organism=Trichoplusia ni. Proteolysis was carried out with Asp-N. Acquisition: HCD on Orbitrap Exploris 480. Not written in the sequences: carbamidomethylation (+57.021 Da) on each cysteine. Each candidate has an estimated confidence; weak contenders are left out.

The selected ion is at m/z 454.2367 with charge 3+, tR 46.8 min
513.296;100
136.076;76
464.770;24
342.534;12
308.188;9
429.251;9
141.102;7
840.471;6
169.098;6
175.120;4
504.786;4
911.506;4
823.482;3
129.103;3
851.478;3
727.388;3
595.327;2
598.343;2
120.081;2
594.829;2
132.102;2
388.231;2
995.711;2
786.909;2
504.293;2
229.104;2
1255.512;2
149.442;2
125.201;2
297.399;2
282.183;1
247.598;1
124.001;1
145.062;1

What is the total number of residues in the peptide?
13 residues in total.

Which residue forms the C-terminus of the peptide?
Arginine, symbol R.

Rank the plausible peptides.
DGYPALEARAAAR - 99%

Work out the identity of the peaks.
Imm-Y = 136.076, internal PA-CO = 141.102, a2 = 145.062, internal PA = 169.098, y1 = 175.120, internal PAL = 282.183, y6++ = 308.188, y10+++ = 342.534, y4 = 388.231, y8++ = 429.251, y9++ = 464.770, y10-H2O++ = 504.293, y10-NH3++ = 504.786, y10++ = 513.296, y11++ = 594.829, y11++ M+1 = 595.327, y6-NH3 = 598.343, y7-NH3 = 727.388, y8-NH3 = 840.471, y9-NH3 = 911.506